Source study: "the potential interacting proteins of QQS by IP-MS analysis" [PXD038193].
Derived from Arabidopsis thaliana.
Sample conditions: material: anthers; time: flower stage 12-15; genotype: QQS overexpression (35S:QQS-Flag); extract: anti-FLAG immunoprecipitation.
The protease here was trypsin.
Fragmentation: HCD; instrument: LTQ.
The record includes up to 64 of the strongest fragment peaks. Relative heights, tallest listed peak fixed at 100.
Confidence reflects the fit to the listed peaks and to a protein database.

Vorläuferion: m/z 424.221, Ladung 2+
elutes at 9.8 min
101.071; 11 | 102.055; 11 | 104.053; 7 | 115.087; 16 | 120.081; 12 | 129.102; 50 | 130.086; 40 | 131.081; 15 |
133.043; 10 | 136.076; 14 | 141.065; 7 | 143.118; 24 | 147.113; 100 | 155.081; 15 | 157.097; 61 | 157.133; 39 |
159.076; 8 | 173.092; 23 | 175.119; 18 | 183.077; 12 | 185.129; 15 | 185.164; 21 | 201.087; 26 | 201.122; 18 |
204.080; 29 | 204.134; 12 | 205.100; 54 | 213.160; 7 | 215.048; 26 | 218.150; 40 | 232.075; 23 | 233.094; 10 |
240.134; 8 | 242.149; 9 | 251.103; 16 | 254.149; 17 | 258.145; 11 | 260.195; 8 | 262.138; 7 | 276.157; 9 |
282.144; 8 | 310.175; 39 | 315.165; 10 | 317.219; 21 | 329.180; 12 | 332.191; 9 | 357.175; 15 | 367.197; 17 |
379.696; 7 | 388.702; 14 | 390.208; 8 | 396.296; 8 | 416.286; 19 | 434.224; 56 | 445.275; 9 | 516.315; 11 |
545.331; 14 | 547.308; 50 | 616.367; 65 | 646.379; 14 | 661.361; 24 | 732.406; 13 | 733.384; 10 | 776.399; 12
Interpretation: AC(cam)AEVGIK
Confidence in the match: near certain
PTMs: carbamidomethylation on C2 | Chemical formula: C35H62N10O12S | Theoretical neutral mass: 846.4269 Da | Share of listed intensity explained: 33% | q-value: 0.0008
Explained peaks:
101.071; 11 <?> | 102.055; 11 <E immonium> | 104.053; 7 <?> | 115.087; 16 <?> | 120.081; 12 <?> | 129.102; 50 <y1-H2O> | 130.086; 40 <y1-NH3> | 131.081; 15 <?> |
133.043; 10 <C(cam) immonium> | 136.076; 14 <?> | 141.065; 7 <?> | 143.118; 24 <?> | 147.113; 100 <y1> | 155.081; 15 <?> | 157.097; 61 <?> | 157.133; 39 <?> |
159.076; 8 <?> | 173.092; 23 <?> | 175.119; 18 <?> | 183.077; 12 <?> | 185.129; 15 <?> | 185.164; 21 <?> | 201.087; 26 <?> | 201.122; 18 <?> |
204.080; 29 <a2> | 204.134; 12 <?> | 205.100; 54 <?> | 213.160; 7 <?> | 215.048; 26 <?> | 218.150; 40 <?> | 232.075; 23 <b2> | 233.094; 10 <?> |
240.134; 8 <?> | 242.149; 9 <?> | 251.103; 16 <?> | 254.149; 17 <?> | 258.145; 11 <?> | 260.195; 8 <y2> | 262.138; 7 <?> | 276.157; 9 <?> |
282.144; 8 <?> | 310.175; 39 <?> | 315.165; 10 <?> | 317.219; 21 <y3> | 329.180; 12 <?> | 332.191; 9 <?> | 357.175; 15 <AEVG internal> | 367.197; 17 <?> |
379.696; 7 <y7-H2O(2+)> | 388.702; 14 <y7(2+)> | 390.208; 8 <?> | 396.296; 8 <?> | 416.286; 19 <y4> | 434.224; 56 <?> | 445.275; 9 <?> | 516.315; 11 <?> |
545.331; 14 <y5> | 547.308; 50 <?> | 616.367; 65 <y6> | 646.379; 14 <?> | 661.361; 24 <?> | 732.406; 13 <?> | 733.384; 10 <?> | 776.399; 12 <y7>